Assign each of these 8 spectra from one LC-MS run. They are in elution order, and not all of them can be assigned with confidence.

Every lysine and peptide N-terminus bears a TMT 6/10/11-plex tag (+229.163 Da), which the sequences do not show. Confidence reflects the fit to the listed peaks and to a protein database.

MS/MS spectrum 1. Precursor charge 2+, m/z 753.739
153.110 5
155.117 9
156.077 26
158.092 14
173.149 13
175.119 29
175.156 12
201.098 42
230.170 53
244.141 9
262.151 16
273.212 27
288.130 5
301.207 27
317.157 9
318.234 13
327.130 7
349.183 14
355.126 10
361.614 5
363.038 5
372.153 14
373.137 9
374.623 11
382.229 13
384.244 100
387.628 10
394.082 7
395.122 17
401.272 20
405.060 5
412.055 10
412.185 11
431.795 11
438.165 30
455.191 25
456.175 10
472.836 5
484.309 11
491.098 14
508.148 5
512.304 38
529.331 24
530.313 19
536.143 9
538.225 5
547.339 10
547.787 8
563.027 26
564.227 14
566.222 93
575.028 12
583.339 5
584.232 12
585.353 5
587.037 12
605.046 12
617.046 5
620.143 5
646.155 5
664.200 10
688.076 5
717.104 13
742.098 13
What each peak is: -
Rank 1: no confident match

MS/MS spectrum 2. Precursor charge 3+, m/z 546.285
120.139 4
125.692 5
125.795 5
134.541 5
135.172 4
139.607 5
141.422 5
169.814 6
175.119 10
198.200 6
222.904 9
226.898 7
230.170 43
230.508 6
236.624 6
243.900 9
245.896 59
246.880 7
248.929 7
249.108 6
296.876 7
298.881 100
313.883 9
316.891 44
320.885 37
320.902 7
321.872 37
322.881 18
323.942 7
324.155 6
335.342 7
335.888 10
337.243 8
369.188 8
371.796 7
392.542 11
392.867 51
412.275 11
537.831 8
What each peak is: -
Rank 1: not identified

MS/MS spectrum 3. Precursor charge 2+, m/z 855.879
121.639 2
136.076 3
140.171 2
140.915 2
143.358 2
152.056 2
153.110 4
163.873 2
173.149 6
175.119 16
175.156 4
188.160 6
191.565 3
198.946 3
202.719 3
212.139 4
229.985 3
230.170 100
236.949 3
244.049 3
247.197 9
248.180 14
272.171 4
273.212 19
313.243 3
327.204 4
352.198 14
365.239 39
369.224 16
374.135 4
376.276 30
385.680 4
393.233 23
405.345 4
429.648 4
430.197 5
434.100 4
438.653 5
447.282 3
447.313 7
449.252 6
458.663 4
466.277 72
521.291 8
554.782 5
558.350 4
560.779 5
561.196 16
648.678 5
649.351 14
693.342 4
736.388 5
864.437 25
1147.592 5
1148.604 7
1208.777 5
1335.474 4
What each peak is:
* 175.119 = y(1) +R
* 272.171 = y(2) +P
* 369.224 = y(3) +P
* 466.277 = y(4) +P
* 393.233 = b(1) +Y
* 352.198 = y(3)-NH3
* 449.252 = y(4)-NH3
* 365.239 = a(1)
* 136.076 = imm. Y
* 230.170 = intact tag
Rank 1: YVGFGS(ph)S(ph)SAPPPR
Certainty: 20%
Could also be: YVGFGS(ph)SS(ph)APPPR (15%); YVGFGSS(ph)S(ph)APPPR (10%)
Same sequence; the site is what is uncertain.

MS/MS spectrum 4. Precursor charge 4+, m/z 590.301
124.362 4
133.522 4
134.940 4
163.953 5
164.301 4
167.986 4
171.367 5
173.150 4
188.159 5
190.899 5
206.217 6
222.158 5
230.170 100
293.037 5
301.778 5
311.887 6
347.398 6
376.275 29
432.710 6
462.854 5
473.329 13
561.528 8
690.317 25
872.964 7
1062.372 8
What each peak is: -
Rank 1: none found

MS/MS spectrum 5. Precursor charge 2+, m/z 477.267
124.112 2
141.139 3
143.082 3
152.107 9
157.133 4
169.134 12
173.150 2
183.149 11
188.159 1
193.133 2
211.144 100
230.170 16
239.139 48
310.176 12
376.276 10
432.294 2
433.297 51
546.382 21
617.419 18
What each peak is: -
Rank 1: not identified

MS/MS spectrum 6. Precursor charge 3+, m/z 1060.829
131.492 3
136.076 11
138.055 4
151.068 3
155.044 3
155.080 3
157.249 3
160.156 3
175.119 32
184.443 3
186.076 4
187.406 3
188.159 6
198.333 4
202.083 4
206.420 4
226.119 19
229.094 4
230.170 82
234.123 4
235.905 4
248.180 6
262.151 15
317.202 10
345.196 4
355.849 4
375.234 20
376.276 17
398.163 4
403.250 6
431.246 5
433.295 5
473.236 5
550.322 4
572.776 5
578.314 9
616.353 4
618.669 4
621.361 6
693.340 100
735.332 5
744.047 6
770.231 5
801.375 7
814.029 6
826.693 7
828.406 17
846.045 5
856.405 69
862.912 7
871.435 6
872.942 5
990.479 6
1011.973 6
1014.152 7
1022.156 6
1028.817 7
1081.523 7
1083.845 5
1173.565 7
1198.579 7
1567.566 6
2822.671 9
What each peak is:
* 175.119 = y(1) +R
* 262.151 = y(2) +S
* 375.234 = y(3) +L
* 317.202 = b(1) +S
* 431.246 = b(2) +N
* 578.314 = b(3) +F
* 693.340 = b(4) +D
* 856.405 = b(5) +Y
* 1081.523 = b(7) +PQ
* 473.236 = y(4)-NH3
* 403.250 = a(2)
* 550.322 = a(3)
* 828.406 = a(5)
* 226.119 = int. PQ
* 229.094 = int. NGG
* 136.076 = imm. Y
* 230.170 = intact tag
Rank 1: SNFDYPQSESLANGGVGEAGGTS(ph)RDLSR
Certainty: 25%
Could also be: SNFDYPQS(ph)ESLANGGVGEAGGTSRDLSR (25%); SNFDYPQSESLANGGVGEAGGT(ph)SRDLSR (20%); SNFDYPQSES(ph)LANGGVGEAGGTSRDLSR (15%)
Same sequence; the site is what is uncertain.

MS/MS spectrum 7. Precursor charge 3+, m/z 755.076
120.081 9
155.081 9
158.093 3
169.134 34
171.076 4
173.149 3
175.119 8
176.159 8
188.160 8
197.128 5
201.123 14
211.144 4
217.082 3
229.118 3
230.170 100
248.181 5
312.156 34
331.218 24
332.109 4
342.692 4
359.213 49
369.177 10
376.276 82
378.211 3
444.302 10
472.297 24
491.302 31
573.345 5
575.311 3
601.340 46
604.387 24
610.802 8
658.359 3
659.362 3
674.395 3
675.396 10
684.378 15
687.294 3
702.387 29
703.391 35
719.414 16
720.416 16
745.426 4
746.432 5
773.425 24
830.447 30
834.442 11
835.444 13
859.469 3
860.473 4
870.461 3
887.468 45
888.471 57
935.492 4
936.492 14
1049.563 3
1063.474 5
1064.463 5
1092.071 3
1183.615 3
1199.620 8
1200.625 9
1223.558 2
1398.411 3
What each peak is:
* 175.119 = y(1) +R
* 331.218 = y(2) +R
* 444.302 = y(3) +I
* 720.416 = y(5) +EF
* 359.213 = b(1) +E
* 601.340 = b(3) +EL
* 702.387 = b(4) +T
* 158.093 = y(1)-NH3
* 703.391 = y(5)-NH3
* 684.378 = b(4)-H2O
* 573.345 = a(3)
* 674.395 = a(4)
* 120.081 = imm. F
* 230.170 = intact tag
Rank 1: EELTRPIQEAM(ox)EFIRR
Certainty: 80%

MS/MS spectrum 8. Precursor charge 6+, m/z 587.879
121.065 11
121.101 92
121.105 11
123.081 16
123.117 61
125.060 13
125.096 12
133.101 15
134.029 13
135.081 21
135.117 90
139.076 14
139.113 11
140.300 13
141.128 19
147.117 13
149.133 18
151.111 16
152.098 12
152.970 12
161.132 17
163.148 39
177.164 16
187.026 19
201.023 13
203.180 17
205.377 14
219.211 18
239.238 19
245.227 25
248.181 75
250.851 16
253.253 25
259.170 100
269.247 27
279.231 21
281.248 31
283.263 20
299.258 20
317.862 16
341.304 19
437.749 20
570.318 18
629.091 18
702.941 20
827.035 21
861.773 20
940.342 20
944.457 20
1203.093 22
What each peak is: -
Rank 1: unknown

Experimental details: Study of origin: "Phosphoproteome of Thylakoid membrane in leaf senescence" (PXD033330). Derived from Arabidopsis thaliana. The study asks how the thylakoid kinase STN7 affects leaf senescence in Arabidopsis. Thylakoid membrane proteomes and phosphoproteomes from wild type and stn7 mutant leaves across senescence were compared using 6-plex TMT labelling, with all conditions mixed in each run. The sample: material: leaf thylakoid membrane; extract: phosphopeptides (Fe3+-NTA IMAC enrichment); fraction: 03. The digestion used trypsin. The measurements were made on Q Exactive.